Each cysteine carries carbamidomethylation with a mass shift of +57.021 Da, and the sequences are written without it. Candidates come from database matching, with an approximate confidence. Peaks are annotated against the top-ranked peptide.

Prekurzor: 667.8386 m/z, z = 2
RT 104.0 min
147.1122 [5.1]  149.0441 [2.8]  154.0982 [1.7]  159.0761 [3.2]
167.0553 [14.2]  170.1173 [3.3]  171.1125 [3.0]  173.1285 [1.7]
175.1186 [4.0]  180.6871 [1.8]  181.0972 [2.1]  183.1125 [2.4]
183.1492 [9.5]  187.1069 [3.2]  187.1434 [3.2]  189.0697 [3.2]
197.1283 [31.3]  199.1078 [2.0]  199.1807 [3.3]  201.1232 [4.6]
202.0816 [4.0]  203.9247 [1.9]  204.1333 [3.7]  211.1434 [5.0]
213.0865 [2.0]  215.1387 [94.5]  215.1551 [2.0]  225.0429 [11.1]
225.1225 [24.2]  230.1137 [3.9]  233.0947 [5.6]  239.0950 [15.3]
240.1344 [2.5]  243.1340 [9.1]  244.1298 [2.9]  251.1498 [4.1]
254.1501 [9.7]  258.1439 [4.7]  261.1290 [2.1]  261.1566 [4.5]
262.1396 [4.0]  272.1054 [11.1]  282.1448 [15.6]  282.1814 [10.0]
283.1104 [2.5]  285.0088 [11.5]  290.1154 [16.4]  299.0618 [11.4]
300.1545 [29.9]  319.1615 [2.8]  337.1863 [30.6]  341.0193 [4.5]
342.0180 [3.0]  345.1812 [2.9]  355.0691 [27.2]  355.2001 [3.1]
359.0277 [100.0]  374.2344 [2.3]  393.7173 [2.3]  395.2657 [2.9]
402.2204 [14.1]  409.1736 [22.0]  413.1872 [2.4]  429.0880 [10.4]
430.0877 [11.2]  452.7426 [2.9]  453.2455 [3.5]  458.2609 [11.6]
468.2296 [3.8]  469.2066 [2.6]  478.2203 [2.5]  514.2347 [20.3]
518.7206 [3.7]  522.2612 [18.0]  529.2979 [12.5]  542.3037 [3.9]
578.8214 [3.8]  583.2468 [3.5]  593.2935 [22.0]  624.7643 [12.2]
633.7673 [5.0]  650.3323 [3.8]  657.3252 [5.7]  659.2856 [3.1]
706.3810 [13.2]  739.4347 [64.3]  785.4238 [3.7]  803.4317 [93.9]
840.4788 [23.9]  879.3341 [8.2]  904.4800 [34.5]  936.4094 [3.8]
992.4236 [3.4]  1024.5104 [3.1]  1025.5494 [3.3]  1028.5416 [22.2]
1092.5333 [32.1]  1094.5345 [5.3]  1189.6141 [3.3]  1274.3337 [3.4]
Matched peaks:
m/z 147.1122: y1
m/z 262.1396: y2
m/z 409.1736: y3
m/z 522.2612: y4
m/z 593.2935: y5
m/z 706.3810: y6
m/z 803.4317: y7
m/z 402.2204: y7 2+
m/z 904.4800: y8
m/z 452.7426: y8 2+
m/z 1092.5333: y10
m/z 243.1340: b2
m/z 300.1545: b3
m/z 244.1298: y2-H2O
m/z 458.2609: y4-CH4SO
m/z 529.2979: y5-CH4SO
m/z 345.1812: y6-NH3 2+
m/z 739.4347: y7-CH4SO
m/z 785.4238: y7-H2O
m/z 840.4788: y8-CH4SO
m/z 1028.5416: y10-CH4SO
m/z 225.1225: b2-H2O
m/z 282.1448: b3-H2O
m/z 413.1872: b4-H2O
m/z 514.2347: b5-H2O
m/z 215.1387: a2
m/z 171.1125: int(IG)
m/z 181.0972: int(TP-H2O)
m/z 183.1492: int(PL-CO)
m/z 189.0697: int(GM)
m/z 199.1078: int(TP)
m/z 211.1434: int(PL)
m/z 233.0947: int(MT)
m/z 272.1054: int(GMT-H2O)
m/z 282.1814: int(PLA)
m/z 290.1154: int(GMT)
m/z 395.2657: int(PLAL)
m/z 542.3037: int(PLALM[Oxidation])
m/z 657.3252: int(PLALM[Oxidation]D)
Interpretation: EIGMTPLALM[Oxidation]DK, probability 0.99
Chemical formula: C57H99N13O19S2; Calculated monoisotopic mass: 1333.6622 Da; Backbone bonds with an ion: 10 of 11; Protein's organism: Bdellovibrio bacteriovorus; Order not fixed by the main ion series: E1-I2

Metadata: Conditions of this sample: organism: Bdellovibrio bacteriovorus; material: cells; extract: whole cell extract; method: Q Exactive, HCD, 120 min gradient. Protein digestion was performed with trypsin. Fragmentation mode: HCD.